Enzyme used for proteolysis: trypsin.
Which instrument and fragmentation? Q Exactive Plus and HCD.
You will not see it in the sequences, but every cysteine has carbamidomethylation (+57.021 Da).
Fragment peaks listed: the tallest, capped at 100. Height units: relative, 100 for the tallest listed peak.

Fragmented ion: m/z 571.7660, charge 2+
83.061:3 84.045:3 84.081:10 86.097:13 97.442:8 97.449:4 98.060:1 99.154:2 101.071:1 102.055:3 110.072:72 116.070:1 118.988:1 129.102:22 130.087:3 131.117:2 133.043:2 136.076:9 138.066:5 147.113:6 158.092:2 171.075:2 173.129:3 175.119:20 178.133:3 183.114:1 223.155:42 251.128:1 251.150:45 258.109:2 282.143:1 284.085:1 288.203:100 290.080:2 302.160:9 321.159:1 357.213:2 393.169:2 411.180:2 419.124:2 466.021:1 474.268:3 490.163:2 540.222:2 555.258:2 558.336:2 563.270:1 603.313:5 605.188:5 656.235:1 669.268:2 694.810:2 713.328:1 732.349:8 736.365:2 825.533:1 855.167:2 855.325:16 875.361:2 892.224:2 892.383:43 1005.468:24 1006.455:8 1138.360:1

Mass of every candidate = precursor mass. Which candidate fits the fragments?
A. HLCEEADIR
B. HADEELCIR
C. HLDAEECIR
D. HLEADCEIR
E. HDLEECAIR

Selected: A, HLCEEADIR. b and y ions matched in the spectrum: 13 for A, 4 for B, 6 for C, 6 for D and 4 for E.

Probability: 99%
Identified fragments:
84.045  immonium E-H2O
86.097  immonium L/I
102.055  immonium E
110.072  immonium H
133.043  immonium C(cam)
158.092  y1-NH3
175.119  y1
223.155  a2
251.150  b2
288.203  y2
290.080  internal CE
302.160  y5++
393.169  b3-H2O
411.180  b3
419.124  internal CEE
474.268  y4
490.163  internal CEEA
540.222  b4
603.313  y5
669.268  b5
732.349  y6
855.325  b7
875.361  y7-NH3
892.383  y7
1005.468  y8